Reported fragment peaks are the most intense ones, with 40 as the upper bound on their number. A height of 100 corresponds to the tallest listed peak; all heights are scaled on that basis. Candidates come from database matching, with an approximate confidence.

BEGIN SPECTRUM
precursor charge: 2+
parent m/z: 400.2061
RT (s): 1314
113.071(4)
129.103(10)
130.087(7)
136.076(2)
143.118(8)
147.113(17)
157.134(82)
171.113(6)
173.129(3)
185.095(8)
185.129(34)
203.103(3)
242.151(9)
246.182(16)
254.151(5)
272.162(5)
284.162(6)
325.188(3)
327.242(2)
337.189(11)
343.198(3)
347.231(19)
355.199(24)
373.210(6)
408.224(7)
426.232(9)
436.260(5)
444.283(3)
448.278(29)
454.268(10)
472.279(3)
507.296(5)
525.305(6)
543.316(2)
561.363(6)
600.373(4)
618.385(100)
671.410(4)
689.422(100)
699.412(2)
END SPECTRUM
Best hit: GMTYSIK
Estimated probability: 80%
Close rivals: anything else (20%)
Measured neutral mass: 798.398 Da
Peak annotations: 129.103 (y1-H2O) | 130.087 (y1-NH3) | 136.076 (Y immonium) | 147.113 (y1) | 347.231 (y3)

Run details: Sampled organism(s): Saccharomyces cerevisiae. Conditions of this sample: material: mitochondria; genotype: fmp40 deletion; method: Orbitrap Exploris 480, DDA positive mode. Proteins were cut into peptides with trypsin. The technique used to fragment the peptides was HCD.